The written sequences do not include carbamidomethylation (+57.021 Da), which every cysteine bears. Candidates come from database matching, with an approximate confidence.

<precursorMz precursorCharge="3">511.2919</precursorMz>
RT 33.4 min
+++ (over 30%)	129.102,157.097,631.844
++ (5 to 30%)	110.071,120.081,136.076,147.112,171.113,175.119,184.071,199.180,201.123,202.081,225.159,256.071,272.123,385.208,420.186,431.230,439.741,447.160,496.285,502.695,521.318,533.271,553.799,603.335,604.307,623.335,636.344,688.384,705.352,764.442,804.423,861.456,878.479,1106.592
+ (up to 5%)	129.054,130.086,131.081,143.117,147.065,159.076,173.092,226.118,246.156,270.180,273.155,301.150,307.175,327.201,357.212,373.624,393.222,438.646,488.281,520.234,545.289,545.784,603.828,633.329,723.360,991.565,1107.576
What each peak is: 175.119 is y1+ +R, 246.156 is y2+ +A, 393.222 is y3+ +F, 521.318 is y4+ +K, 636.344 is y5+ +D, 764.442 is y6+ +K, 878.479 is y7+ +N, 439.741 is y7++, 991.565 is y8+ +I, 496.285 is y8++, 1106.592 is y9+ +D, 553.799 is y9++, 603.335 is y10++ +V, 631.844 is y11++ +G, 688.384 is y12++ +I, 157.097 is b1+ +(+43.01)-I, 270.180 is b2+ +I, 327.201 is b3+ +G, 861.456 is y7-NH3+, 431.230 is y7-NH3++, 545.289 is y9-NH3++, 623.335 is y11-NH3++, 129.102 is a1+, 143.117 is int IG-CO, 171.113 is int IG, 272.123 is int GVD, 385.208 is int IGVD, 120.081 is Imm-F
Best hit: (+43.01)-IIGVDINKDKFAR
Estimated confidence: 99%
Chemical formula: C68H114N20O20
Precursor mass error: +1.3 ppm
Matched intensity: 64%
Cleavages seen: 12 of 12
Source protein: Alcohol dehydrogenase class-3 (ADH5, P11766)
Position in protein: 219-231
Protein's organism: Homo sapiens

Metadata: The sample analysed here came from Homo sapiens. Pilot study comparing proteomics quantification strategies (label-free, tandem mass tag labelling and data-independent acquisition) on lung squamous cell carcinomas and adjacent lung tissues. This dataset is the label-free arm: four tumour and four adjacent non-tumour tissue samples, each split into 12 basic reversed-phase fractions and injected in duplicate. Sample conditions: material: lung tissue; clinical group: adjacent non-tumor lung; method: label-free LC-MS/MS, Q Exactive, basic reversed-phase fractionation; fraction: bRPLC fraction 01. The proteins underwent trypsin digestion. Fragmentation was carried out by HCD.